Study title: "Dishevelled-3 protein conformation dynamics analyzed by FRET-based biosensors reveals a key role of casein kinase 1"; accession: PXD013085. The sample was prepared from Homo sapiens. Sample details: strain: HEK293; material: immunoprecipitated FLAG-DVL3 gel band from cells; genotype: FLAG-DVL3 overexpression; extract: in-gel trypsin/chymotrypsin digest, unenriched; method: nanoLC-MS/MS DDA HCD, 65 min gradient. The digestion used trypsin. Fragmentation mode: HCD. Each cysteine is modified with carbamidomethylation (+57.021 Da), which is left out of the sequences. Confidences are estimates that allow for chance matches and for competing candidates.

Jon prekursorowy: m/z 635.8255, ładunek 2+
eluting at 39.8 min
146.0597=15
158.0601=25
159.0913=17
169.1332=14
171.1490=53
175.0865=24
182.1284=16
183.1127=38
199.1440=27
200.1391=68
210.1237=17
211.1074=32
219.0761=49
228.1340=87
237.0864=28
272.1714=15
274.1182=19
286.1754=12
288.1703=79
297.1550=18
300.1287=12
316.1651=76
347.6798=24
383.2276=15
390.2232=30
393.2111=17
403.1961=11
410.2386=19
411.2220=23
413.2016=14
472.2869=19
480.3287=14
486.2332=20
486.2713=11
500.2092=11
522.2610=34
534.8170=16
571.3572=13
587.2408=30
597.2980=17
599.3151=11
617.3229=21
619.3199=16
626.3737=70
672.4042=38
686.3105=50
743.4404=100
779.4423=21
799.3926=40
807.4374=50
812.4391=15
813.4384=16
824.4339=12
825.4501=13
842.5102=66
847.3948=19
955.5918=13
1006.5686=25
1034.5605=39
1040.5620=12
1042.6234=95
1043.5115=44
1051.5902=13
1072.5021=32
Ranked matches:
* VVSWLVSAEGSH, very likely, 90%
Modifications: none | Elemental formula: C57H87N15O18 | Theoretical neutral mass: 1269.6354 Da | Error: +0.9 ppm | Explained intensity: 15% | Bond coverage: 7 of 11 | Protein match: Segment polarity protein dishevelled homolog DVL-3 (DVL3, Q92997) | Location: 74-85 | Organism: Homo sapiens | Residues whose order the peaks leave open: A8-E9, G10-H12
Fragment ions: 171.15 [a2], 686.31 [y7], 799.39 [y8], 1072.50 [y10], 587.24 [y6], 199.14 [b2], 159.09 [imm(W)], 300.13 [y3], 286.18 [b3], 500.21 [y5]